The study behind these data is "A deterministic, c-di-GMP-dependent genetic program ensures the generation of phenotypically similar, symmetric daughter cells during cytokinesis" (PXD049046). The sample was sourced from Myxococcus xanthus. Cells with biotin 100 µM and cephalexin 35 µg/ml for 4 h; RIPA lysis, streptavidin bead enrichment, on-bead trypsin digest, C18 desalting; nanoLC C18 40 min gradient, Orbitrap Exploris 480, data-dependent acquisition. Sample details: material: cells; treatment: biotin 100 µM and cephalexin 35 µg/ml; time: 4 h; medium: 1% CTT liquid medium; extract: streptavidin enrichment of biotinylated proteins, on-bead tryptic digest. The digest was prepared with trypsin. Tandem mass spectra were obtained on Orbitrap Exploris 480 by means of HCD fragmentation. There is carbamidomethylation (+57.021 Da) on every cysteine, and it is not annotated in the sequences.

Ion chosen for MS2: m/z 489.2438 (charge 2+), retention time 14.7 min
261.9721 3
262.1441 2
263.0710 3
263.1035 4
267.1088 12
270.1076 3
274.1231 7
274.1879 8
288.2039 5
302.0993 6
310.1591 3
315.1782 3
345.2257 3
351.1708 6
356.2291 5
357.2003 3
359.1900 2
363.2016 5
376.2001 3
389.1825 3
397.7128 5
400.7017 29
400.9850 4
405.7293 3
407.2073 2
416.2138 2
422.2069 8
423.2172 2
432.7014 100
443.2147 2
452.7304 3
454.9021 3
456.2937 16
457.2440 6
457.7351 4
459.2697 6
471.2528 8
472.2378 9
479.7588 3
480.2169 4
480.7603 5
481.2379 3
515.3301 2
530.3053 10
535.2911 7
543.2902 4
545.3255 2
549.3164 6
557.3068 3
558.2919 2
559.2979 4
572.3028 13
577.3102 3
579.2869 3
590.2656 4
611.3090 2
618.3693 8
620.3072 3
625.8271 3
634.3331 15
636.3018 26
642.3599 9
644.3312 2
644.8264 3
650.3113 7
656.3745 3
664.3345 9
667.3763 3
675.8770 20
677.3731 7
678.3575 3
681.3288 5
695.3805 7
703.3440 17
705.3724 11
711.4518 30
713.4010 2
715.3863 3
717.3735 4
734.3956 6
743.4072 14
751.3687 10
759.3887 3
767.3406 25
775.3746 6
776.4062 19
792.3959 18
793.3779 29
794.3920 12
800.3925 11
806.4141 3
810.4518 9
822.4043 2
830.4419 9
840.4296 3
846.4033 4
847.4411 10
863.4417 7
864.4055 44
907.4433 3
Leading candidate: IPMGVEGM(ox)K
Est. probability: 99%
Theoretical neutral mass: 976.4722 Da
Precursor mass error: +0.9 ppm
Matched intensity: 33%
Backbone bonds with an ion: 6 of 8
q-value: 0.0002
Protein: Probable transaldolase (tal, Q1CZW4)
Residues: 84-92
Observed mass: 976.473 Da
Fragment matches: 351.1708 (y3); 400.7017 (y8-CH4SO(2+)); 416.2138 (y4-CH4SO); 432.7014 (y8(2+)); 457.2440 (parent-CH4SO(2+)); 480.2169 (y4); 572.3028 (y6-CH4SO); 579.2869 (y5); 636.3018 (y6); 703.3440 (y7-CH4SO); 767.3406 (y7); 864.4055 (y8)
Likely co-fragmented peptide: ADDFANAVR (2+), giving 274.1879 (y2); 302.0993 (b3); 345.2257 (y3); 459.2697 (y4); 530.3053 (y5); 677.3731 (y6)